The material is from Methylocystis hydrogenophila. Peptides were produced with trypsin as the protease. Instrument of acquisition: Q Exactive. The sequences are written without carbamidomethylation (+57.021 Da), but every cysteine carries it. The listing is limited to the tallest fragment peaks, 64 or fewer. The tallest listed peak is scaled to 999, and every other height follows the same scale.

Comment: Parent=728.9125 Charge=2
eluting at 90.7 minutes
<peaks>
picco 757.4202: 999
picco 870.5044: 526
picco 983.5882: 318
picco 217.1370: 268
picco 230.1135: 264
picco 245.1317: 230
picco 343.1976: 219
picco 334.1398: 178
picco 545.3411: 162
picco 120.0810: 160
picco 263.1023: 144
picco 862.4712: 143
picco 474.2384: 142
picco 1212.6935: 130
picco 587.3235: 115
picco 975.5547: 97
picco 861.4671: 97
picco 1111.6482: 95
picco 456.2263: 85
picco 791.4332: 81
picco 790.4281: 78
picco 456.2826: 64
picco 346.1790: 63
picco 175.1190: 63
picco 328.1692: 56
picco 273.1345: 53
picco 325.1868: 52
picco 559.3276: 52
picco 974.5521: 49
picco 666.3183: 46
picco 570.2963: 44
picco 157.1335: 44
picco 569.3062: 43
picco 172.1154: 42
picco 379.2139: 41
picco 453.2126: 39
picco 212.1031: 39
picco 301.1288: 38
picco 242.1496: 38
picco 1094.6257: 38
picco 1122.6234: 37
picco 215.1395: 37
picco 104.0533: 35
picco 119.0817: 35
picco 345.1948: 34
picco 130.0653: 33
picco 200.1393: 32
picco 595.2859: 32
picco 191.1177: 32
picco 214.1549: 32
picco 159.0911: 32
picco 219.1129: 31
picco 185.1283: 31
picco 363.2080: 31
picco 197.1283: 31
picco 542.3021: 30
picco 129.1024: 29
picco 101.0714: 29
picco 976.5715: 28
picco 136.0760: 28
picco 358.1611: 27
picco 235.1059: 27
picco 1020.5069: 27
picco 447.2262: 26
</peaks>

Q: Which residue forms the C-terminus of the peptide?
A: R, that is, arginine.

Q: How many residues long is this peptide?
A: Residues: 13.

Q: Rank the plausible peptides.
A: MLTQIIPDTLGVR
Estimated confidence: 99%

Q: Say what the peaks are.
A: y1+ 175.1190, y5+ 545.3411, y7+ 757.4202, y7++ 379.2139, y8+ 870.5044, y9+ 983.5882, y10+ 1111.6482, y11+ 1212.6935, b2+ 245.1317, b3+ 346.1790, b4+ 474.2384, b5+ 587.3235, y10-NH3+ 1094.6257, b3-H2O+ 328.1692, b4-H2O+ 456.2263, b5-H2O+ 569.3062, b5-NH3+ 570.2963, a2+ 217.1370, a5+ 559.3276, int. LT-H2O 197.1283, int. TQ-H2O 212.1031, int. QI-CO 214.1549, int. LT 215.1395, int. TQ 230.1135, int. QI 242.1496, int. LTQ-H2O 325.1868, int. LTQ 343.1976, int. LTQI 456.2826, immonium Q 101.0714, immonium M 104.0533

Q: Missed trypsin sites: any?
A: No site was missed.

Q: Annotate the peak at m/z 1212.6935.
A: The annotation at m/z 1212.6935 is y11+, which stands for the last 11 residues (TQIIPDTLGVR), charge 1+.

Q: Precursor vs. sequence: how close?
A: Taking 728.9132 as the calculated m/z, the error equals -1.0 ppm.